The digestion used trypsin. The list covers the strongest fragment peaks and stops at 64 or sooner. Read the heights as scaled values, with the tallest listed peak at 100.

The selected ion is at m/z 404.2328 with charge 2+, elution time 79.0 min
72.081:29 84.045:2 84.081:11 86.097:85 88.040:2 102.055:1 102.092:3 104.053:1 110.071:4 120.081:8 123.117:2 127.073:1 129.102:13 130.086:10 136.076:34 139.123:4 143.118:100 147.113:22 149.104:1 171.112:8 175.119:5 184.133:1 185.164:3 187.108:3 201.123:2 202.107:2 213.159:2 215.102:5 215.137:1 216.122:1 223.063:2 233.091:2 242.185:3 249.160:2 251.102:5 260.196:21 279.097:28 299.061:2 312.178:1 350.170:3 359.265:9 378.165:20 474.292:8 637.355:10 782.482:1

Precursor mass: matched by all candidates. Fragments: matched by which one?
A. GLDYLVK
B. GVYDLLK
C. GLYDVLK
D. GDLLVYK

Final answer: C, GLYDVLK.

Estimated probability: 0.99
Ion assignments: 143.118 a2, 86.097 imm. L/I, 136.076 imm. Y, 72.081 imm. V, 279.097 internal YD, 147.113 y1, 260.196 y2, 378.165 internal YDV, 129.102 y1-H2O, 84.081 imm. K-NH3, 637.355 y5, 130.086 y1-NH3, 359.265 y3, 171.112 b2, 474.292 y4, 215.102 internal DV, 251.102 internal YD-CO, 242.185 y2-H2O, 187.108 internal DV-CO, 185.164 internal VL-CO, 88.040 imm. D, 213.159 internal VL